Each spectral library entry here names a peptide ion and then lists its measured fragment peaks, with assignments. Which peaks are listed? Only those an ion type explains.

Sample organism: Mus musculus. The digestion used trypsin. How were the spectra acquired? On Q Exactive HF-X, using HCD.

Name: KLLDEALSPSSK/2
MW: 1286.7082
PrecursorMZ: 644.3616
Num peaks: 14
129.10 999 y1-18
234.15 77 y2
242.19 69 b2
355.27 47 b3
400.22 36 y4-18
418.23 257 y4
470.30 44 b4
505.26 152 y5
689.39 78 y7
818.43 84 y8
870.50 56 b8
933.45 128 y9
1046.54 204 y10
1159.62 95 y11
Confidence: very high

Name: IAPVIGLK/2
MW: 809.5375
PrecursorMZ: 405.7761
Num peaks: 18
70.07 229 imm(P)
72.08 173 imm(V)
84.08 257 imm(K-17)
86.10 999 imm(L/I)
129.10 477 y1-18
147.11 151 y1
157.13 346 a2
185.13 168 b2
242.19 24 y2-18
260.20 21 y2
310.21 19 int. PVI
313.72 291 y6^2
317.22 86 y3
367.23 84 int. PVIG
430.30 186 y4
529.37 63 y5
626.42 205 y6
697.46 35 y7
Confidence: very high